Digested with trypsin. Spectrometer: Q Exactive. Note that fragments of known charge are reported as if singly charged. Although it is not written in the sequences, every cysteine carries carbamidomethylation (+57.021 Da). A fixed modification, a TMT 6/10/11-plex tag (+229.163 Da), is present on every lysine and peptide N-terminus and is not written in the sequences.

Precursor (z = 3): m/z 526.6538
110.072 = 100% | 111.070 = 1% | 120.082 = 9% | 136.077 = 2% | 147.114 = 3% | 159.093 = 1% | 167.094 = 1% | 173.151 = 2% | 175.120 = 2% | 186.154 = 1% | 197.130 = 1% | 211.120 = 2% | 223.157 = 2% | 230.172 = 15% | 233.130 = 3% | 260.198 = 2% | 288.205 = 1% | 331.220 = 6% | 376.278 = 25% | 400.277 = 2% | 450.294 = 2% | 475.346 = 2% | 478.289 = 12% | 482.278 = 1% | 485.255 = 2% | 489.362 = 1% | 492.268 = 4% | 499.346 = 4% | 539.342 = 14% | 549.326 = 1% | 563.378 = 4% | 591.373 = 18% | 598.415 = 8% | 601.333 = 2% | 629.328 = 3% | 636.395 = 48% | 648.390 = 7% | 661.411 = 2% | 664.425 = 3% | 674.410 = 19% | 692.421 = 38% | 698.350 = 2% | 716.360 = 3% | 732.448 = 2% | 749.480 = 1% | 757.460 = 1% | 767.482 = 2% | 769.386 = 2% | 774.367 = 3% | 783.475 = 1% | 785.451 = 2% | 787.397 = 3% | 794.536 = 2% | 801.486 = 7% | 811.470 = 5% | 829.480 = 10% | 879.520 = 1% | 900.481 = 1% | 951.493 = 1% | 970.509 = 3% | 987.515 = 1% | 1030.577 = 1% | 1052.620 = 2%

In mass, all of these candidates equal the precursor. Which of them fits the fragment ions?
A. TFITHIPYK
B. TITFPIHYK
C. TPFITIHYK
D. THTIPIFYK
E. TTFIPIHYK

TFITHIPYK, choice A.

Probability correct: 0.99
Assignments: y1 376.278, y2 539.342, y3 636.395, y4 749.480, b1 331.220, b2 478.289, b3 591.373, b4 692.421, b5 829.480, y4-NH3 732.448, b4-H2O 674.410, b5-H2O 811.470, a2 450.294, a3 563.378, a4 664.425, a5 801.486, imm. H 110.072, imm. F 120.082, imm. Y 136.077, tag ion 230.172